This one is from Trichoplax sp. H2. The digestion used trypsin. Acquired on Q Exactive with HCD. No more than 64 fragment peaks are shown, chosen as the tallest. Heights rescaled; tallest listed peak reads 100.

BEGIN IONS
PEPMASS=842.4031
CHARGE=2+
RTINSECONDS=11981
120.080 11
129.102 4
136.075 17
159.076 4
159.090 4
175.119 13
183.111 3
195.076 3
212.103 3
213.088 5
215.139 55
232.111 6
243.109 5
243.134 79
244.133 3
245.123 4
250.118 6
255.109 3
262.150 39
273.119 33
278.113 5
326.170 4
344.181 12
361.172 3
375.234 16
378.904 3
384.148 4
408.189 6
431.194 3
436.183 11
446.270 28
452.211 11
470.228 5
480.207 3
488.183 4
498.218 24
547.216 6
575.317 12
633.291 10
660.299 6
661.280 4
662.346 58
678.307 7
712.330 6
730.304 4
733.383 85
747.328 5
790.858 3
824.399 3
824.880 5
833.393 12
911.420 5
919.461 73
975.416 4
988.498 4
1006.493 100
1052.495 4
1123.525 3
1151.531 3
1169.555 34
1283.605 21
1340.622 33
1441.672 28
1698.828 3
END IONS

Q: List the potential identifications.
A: LETGNYSWASEAISR
Assignment confidence: very strong, 99%

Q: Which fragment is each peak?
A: 175.119 (y1+) | 262.150 (y2+) | 375.234 (y3+) | 446.270 (y4+) | 575.317 (y5+) | 662.346 (y6+) | 733.383 (y7+) | 919.461 (y8+) | 1006.493 (y9+) | 1169.555 (y10+) | 1283.605 (y11+) | 1340.622 (y12+) | 1441.672 (y13+) | 243.134 (b2+) | 344.181 (b3+) | 678.307 (b6+) | 245.123 (y2-NH3+) | 712.330 (y13-H2O++) | 326.170 (b3-H2O+) | 498.218 (b5-NH3+) | 660.299 (b6-H2O+) | 661.280 (b6-NH3+) | 747.328 (b7-H2O+) | 215.139 (a2+) | 833.393 (p-H2O++) | 159.076 (int(TG)) | 250.118 (int(NY-CO)) | 255.109 (int(TGN-H2O)) | 273.119 (int(TGN)) | 278.113 (int(NY)) | 436.183 (int(TGNY)) | 136.075 (immonium Y) | 159.090 (immonium W)

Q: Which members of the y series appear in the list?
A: y1, y2, y3, y4, y5, y6, y7, y8, y9, y10, y11, y12 and y13.

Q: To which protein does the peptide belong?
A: 40S ribosomal protein S8 (TRIADDRAFT_32098, B3SA16, Trichoplax adhaerens), residues 63 to 77.

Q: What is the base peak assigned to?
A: For m/z 1006.493, the assignment is y9+: the last 9 residues (SWASEAISR), charge 1+.

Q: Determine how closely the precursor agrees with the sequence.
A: From the calculated m/z, 842.4023, an error of +1.0 ppm follows.